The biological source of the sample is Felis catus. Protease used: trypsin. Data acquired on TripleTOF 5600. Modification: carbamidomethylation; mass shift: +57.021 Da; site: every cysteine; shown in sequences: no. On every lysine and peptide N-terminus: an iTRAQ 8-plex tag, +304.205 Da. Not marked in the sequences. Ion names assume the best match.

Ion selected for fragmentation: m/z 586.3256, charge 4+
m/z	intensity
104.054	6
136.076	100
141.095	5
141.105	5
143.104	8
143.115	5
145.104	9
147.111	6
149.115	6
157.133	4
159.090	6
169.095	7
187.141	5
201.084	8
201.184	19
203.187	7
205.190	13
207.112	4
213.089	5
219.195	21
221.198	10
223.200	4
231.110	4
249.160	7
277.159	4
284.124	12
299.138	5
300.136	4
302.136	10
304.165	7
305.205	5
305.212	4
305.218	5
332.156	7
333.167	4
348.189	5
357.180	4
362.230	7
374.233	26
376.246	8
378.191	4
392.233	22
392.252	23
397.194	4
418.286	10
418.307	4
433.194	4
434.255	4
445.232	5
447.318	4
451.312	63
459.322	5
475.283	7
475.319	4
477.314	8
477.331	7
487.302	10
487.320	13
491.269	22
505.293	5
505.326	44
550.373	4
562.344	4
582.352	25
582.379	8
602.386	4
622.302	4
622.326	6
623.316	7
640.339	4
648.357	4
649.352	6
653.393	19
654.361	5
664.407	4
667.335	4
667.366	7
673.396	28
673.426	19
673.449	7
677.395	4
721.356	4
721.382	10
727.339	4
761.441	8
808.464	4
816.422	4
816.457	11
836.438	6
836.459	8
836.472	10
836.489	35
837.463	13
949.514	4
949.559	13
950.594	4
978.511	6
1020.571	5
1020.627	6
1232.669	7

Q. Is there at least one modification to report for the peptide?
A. No, none.

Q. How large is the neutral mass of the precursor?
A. Multiplying (m/z − 1.00728) by 4 gives a neutral mass of 2341.273 Da.

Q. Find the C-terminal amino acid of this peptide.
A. Residue: lysine (K).

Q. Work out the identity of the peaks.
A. Imm-M at 104.054, Imm-Y at 136.076, internal-AET-18 at 284.124, internal-AET at 302.136, tag ion at 305.212, internal-AYL at 348.189, b1 at 392.252, y1 at 451.312, a2 at 477.331, b2-18 at 487.320, b2 at 505.326, y2 at 582.352, b3 at 602.386, y3 at 653.393, b4 at 673.426, y4 at 816.457, b5 at 836.489, b6 at 949.559, b9-18 at 1232.669

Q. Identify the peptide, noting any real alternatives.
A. SIPAYLAETLYYAMK
Match confidence: 0.99

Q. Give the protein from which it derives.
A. Annexin (ANXA5, A0ABI7XV86), residues 248 to 262.

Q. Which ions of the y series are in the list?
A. y1, y2, y3 and y4.